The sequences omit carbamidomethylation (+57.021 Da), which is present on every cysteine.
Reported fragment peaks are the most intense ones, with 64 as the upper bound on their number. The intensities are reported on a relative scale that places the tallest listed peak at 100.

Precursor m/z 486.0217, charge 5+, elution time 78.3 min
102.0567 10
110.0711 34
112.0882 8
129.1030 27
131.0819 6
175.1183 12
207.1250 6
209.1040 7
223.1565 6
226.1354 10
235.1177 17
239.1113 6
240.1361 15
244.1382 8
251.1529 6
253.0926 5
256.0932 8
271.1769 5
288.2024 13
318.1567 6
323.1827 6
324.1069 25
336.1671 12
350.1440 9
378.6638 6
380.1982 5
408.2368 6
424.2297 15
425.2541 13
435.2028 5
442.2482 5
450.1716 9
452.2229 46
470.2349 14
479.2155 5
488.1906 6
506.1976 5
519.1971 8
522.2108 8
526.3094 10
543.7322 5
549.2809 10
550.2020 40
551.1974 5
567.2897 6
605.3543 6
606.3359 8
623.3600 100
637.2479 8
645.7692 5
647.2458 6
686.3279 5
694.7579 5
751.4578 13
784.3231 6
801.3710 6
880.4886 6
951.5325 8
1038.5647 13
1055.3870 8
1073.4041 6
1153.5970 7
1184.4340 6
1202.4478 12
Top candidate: RS[+79.9663]PEPHDSSEADSAEKPTHIR
Probability correct: 0.99
Molecular formula: C96H153N32O40P
Cleavages seen: 17 of 20
Measured neutral mass: 2425.072 Da
Order taken from the database: R1-S2, P3-E4
Ion assignments:
- 623.3600: y5+
- 452.2229: b4-H3PO4+
- 550.2020: b4+
- 110.0711: Imm-H
- 324.1069: b2+
- 235.1177: PH internal
- 1038.5647: y9+
- 288.2024: y2+
- 751.4578: y6+
- 425.2541: y3+
- 336.1671: PTH internal
- 175.1183: y1+
- 1202.4478: b10+
- 549.2809: b5-H3PO4+
- 526.3094: y4+
- 450.1716: b7++
- 350.1440: PHD internal
- 951.5325: y8+
- 606.3359: y5-NH3+
- 1055.3870: b9-H2O+
- 112.0882: Imm-R-NH3
- 637.2479: b11++
- 1153.5970: y10+
- 801.3710: b7-H3PO4+
- 880.4886: y7+
- 207.1250: PH-CO internal
- 318.1567: PTH-H2O internal
- 408.2368: y3-NH3+
- 605.3543: y5-H2O+
- 784.3231: b6+
- 1184.4340: b10-H2O+
- 239.1113: TH internal
- 251.1529: y6+++
- 323.1827: b3-H3PO4+
- 647.2458: b5+
- 1073.4041: b9+
- 645.7692: b12-H3PO4++
- 694.7579: b12++
- 686.3279: b6-H3PO4+
- 253.0926: HD internal
- 271.1769: y2-NH3+

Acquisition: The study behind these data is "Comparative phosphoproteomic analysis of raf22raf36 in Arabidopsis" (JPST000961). Sample origin: Arabidopsis thaliana. Proteolysis was carried out with trypsin. The experiment used TripleTOF 5600 as its mass spectrometer.